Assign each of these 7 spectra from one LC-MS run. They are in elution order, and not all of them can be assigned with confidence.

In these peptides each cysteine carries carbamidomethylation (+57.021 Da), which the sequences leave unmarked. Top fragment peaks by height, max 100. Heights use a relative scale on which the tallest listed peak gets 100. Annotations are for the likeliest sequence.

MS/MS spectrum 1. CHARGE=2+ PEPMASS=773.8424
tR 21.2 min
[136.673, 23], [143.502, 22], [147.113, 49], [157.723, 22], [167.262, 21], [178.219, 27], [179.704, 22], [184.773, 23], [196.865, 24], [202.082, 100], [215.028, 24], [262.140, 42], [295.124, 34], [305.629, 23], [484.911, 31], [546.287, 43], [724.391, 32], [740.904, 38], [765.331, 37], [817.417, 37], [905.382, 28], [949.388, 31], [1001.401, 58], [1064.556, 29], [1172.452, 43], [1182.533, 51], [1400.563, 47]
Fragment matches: 147.11 y1 +K | 262.14 y2 +D | 546.29 y5 +GNL | 817.42 y7 +RN(+0.98) | 1182.53 y10 +SYD | 202.08 b2 +SN | 1001.40 b8 | 1172.45 b10 +GN | 1400.56 b12 +LD | 765.33 precursor-NH3^2+
Possible identities:
1. SNYSYDRN(+0.98)GNLDK, probability 98%

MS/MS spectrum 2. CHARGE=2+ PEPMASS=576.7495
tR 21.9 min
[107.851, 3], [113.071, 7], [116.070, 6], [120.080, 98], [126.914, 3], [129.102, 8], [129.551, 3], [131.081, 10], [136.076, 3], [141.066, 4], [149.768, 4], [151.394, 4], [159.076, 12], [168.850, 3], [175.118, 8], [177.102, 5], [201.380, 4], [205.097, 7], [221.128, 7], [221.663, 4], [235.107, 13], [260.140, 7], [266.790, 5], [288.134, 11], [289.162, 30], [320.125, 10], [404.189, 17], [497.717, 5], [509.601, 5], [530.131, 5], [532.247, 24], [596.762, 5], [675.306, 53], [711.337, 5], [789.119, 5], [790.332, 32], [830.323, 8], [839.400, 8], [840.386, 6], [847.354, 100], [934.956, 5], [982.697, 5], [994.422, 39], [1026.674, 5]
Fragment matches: 175.12 y1 +R | 289.16 y2 +N | 404.19 y3 +D | 532.25 y4 +Q | 675.31 y5 +E(+14.02) | 790.33 y6 +D | 847.35 y7 +G | 994.42 y8 +F | 497.72 y8^2+ | 159.08 b2 +GT | 830.32 y7-NH3 | 141.07 b2-H2O | 288.13 b3-H2O | 131.08 a2 | 177.10 int. FG-CO | 205.10 int. FG | 320.13 int. FGD | 120.08 imm(F)
Possible identities:
1. GTFGDE(+14.02)QDNR, probability 90%

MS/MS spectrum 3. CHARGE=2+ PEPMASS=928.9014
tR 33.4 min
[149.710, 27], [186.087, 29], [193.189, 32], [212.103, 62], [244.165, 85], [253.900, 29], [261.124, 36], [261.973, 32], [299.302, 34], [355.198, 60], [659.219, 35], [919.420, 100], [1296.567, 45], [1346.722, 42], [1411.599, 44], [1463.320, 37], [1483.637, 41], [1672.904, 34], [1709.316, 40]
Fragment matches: 244.17 y2 +PK | 919.42 y7 | 1296.57 y10 +DYV | 1411.60 y11 +D | 261.12 b2 +YP | 355.20 y3-H2O | 186.09 int. NA | 212.10 int. PN
Possible identities:
1. YPNADDYVW(+31.99)AQEEPK, probability 35%

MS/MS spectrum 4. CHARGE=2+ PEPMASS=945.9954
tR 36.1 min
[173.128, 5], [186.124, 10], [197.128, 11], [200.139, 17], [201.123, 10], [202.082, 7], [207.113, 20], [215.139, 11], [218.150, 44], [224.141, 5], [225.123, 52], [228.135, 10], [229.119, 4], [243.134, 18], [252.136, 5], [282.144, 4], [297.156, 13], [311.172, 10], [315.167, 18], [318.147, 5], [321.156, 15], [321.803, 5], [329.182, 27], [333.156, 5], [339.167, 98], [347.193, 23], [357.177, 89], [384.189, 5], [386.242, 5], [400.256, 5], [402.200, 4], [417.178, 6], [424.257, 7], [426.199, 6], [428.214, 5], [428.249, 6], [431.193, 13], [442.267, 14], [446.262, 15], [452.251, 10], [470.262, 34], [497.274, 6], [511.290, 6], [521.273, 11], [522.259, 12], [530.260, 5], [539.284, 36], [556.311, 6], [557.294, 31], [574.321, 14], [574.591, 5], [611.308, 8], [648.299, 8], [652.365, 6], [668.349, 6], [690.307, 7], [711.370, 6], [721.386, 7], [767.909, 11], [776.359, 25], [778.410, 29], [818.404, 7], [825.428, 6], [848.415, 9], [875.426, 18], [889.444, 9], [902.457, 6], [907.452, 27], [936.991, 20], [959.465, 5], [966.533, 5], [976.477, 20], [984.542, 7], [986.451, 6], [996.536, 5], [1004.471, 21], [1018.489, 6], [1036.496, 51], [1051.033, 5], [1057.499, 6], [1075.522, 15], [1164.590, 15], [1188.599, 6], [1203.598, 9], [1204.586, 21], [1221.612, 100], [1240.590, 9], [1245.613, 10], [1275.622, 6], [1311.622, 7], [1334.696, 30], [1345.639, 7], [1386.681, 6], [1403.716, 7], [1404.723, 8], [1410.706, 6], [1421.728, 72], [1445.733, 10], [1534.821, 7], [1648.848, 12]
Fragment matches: 218.15 y2 +AK | 347.19 y3 +E | 446.26 y4 +V | 574.32 y5 +Q | 721.39 y6 +F | 778.41 y7 +G | 907.45 y8 +E | 1036.50 y9 +E | 1164.59 y10 +K | 1221.61 y11 +G | 611.31 y11^2+ | 1334.70 y12 +I | 1421.73 y13 +S | 711.37 y13^2+ | 1534.82 y14 +I | 767.91 y14^2+ | 1648.85 y15 +N | 243.13 b2 +(+42.01)-IS | 357.18 b3 +N | 470.26 b4 +I | 557.29 b5 +S | 428.25 b8^2+ +IGK | 984.54 b9 +E | 1445.73 b13 | 200.14 y2-H2O | 201.12 y2-NH3 | 556.31 y5-H2O | 889.44 y8-H2O | 1018.49 y9-H2O | 1203.60 y11-H2O | 1204.59 y11-NH3 | 1403.72 y13-H2O | 225.12 b2-H2O | 339.17 b3-H2O | 452.25 b4-H2O | 539.28 b5-H2O | 652.37 b6-H2O | 966.53 b9-H2O | 215.14 a2 | 329.18 a3 | 442.27 a4 | 936.99 precursor-H2O^2+ | 186.12 int. GK | 202.08 int. SN | 228.14 int. NI | 229.12 int. VE | 297.16 int. SNI-H2O | 315.17 int. SNI | 333.16 int. GFQ | 386.24 int. SIGK | 402.20 int. SNIS | 428.21 int. QVEA | 1404.72 y13-H2O isotope
Possible identities:
1. (+42.01)-ISNISIGKEEGFQVEAK, probability 90%

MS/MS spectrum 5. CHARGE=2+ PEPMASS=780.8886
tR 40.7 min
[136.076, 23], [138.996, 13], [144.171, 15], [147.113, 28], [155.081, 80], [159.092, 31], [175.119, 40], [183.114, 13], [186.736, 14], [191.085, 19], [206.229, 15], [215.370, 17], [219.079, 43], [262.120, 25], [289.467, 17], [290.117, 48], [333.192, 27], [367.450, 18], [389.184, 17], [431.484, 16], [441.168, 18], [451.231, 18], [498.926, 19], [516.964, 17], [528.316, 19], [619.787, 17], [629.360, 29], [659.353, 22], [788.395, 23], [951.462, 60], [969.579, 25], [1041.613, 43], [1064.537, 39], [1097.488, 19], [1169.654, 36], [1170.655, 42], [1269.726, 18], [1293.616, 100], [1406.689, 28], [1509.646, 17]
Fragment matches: 175.12 y1 +R | 528.32 y4 +PLE(+14.02) | 659.35 y5 +M | 788.40 y6 +E | 951.46 y7 +Y | 1064.54 y8 +L | 1293.62 y11 +GGD | 1406.69 y12 +I | 155.08 b2 +GP | 136.08 imm(Y)
Possible identities:
1. GPIGGDLYEMPLE(+14.02)R, probability 85%

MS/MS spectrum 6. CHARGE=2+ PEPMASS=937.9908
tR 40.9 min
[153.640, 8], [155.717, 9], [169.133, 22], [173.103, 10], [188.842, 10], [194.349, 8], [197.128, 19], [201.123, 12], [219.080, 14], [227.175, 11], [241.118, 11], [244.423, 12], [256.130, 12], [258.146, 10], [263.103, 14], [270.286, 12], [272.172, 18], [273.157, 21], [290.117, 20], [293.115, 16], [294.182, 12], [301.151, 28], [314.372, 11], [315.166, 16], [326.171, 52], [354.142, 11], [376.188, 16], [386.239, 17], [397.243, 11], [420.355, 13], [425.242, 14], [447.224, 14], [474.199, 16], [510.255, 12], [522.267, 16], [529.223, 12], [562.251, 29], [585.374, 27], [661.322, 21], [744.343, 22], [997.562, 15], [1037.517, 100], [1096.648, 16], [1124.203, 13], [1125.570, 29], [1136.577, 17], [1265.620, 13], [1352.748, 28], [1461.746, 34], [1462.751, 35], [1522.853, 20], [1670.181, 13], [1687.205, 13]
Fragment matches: 294.18 y2 +FK | 510.26 y4 +TD | 1037.52 y9 | 1136.58 y10 +V | 1265.62 y11 +E | 1461.75 y13 +PV | 201.12 b2 +LS | 258.15 b3 +G | 315.17 b4 +G | 301.15 int. SGGV | 326.17 int. PVE | 425.24 int. VPVE | 1462.75 y13 isotope
Possible identities:
1. LSGGVPVEVPTSVE(+14.02)TDFK, probability 85%

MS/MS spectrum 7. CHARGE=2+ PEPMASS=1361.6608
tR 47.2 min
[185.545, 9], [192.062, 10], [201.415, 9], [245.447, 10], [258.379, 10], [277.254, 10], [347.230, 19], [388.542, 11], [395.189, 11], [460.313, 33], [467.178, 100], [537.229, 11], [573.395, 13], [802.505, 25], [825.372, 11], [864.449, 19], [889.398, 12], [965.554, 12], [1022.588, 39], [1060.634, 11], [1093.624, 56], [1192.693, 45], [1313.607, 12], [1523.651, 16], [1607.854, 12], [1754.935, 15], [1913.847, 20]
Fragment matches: 347.23 y3 +SLK | 460.31 y4 +L | 573.40 y5 +I | 802.51 y7 +TQ | 965.55 y8 +Y | 1022.59 y9 +G | 1093.62 y10 +A | 1192.69 y11 +V | 1607.85 y15 | 1754.94 y16 +F
Possible identities:
1. ATTDASGNYSFDNSVVAGYTQILSLK, probability 90%

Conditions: Sample from Flavobacterium johnsoniae UW101. Recorded for this sample: strain: UW101; extract: SDS-PAGE gel bands, trypsin digest. The digestion used trypsin. The instrument used was Orbitrap Fusion Lumos.